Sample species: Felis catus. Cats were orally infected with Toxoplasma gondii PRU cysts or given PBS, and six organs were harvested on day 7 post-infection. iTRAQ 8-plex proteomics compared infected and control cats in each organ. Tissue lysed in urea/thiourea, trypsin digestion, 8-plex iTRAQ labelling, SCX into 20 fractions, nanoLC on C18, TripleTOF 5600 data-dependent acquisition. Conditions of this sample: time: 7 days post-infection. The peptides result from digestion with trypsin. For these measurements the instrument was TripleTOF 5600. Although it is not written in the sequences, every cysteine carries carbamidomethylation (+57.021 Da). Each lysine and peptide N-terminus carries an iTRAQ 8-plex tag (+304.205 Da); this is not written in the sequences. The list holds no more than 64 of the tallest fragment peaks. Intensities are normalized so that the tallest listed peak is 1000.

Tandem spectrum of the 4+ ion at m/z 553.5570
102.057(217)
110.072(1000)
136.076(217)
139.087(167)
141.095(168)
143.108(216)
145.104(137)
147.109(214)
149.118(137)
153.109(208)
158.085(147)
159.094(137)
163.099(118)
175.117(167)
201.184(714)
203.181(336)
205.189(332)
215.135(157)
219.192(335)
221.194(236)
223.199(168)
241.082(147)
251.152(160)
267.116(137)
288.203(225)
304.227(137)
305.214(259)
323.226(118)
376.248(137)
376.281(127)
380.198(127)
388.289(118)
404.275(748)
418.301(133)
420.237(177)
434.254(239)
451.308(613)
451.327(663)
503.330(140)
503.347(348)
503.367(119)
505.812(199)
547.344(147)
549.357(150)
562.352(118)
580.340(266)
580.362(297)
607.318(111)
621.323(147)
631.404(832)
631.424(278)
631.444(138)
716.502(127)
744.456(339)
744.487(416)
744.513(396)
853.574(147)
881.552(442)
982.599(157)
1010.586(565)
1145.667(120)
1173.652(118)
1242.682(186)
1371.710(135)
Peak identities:
110.07 Imm-H
136.08 Imm-Y
376.28 a1
404.28 b1
503.35 b2
562.35 y2-H2O
580.36 y2
631.40 b3
744.49 b4
881.55 b5
982.60 a6
1010.59 b6
1173.65 b7
1242.68 b8-H2O
1371.71 b9-H2O
Sequence: VVQLHEYSEELEK
Est. probability: 0.99
Mods: only the fixed ones
Monoisotopic mass: 2210.2044 Da
Precursor error: -2.5 ppm
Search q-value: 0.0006
Source protein: Structural maintenance of chromosomes protein (SMC1A, A0ABI7W7H7)
Species: Felis catus
Observed mass: 2210.199 Da